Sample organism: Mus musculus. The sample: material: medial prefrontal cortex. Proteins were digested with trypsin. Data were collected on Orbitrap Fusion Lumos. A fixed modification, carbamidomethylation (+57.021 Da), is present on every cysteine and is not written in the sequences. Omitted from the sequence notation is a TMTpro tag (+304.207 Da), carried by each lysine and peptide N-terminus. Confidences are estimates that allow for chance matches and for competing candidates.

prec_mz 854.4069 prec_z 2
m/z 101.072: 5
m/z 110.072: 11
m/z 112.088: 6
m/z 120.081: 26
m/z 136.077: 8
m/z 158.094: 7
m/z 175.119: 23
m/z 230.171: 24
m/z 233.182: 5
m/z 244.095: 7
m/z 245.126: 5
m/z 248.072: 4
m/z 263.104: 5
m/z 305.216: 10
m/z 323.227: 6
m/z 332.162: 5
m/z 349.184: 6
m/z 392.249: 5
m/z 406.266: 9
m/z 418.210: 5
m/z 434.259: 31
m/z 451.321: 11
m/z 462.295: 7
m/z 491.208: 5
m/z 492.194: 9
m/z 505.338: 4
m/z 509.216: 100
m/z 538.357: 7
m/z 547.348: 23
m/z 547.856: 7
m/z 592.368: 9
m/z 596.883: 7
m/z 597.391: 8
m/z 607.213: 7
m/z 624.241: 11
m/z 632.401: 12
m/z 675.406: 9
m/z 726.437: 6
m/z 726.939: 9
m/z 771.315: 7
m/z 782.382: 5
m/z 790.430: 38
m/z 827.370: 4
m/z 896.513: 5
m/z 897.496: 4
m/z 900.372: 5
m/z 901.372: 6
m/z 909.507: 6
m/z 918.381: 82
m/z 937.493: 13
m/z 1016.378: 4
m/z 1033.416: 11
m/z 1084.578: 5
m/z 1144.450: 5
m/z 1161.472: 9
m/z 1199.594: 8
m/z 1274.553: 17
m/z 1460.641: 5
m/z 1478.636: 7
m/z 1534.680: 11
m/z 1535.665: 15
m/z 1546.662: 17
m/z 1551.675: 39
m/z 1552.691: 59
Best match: EIQDFFDCSSR
Estimated confidence: 0.99
Modified residues: only the fixed ones; Molecular formula: C67[13C]7H111N17[15N]2O25S; Error: +5.7 ppm; Intensity explained: 61%; Bonds covered: 9 of 10; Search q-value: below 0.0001; Neutral mass: 1706.799 Da; Residues whose order the peaks leave open: none
Labelled peaks: 175.12 y1 | 349.18 y3 | 509.22 y4 | 624.24 y5 | 771.32 y6 | 918.38 y7 | 1033.42 y8 | 1161.47 y9 | 1274.55 y10 | 434.26 b1 | 547.35 b2 | 675.41 b3 | 790.43 b4 | 937.49 b5 | 1084.58 b6 | 1199.59 b7 | 158.09 y1-NH3 | 245.13 y2-NH3 | 332.16 y3-NH3 | 491.21 y4-H2O | 492.19 y4-NH3 | 607.21 y5-NH3 | 900.37 y7-H2O | 1016.38 y8-NH3 | 1144.45 y9-NH3 | 406.27 a1 | 909.51 a5 | 244.10 int. QD | 248.07 int. CS | 263.10 int. DF | 101.07 imm. Q | 112.09 imm. R-NH3 | 120.08 imm. F | 305.22 intact tag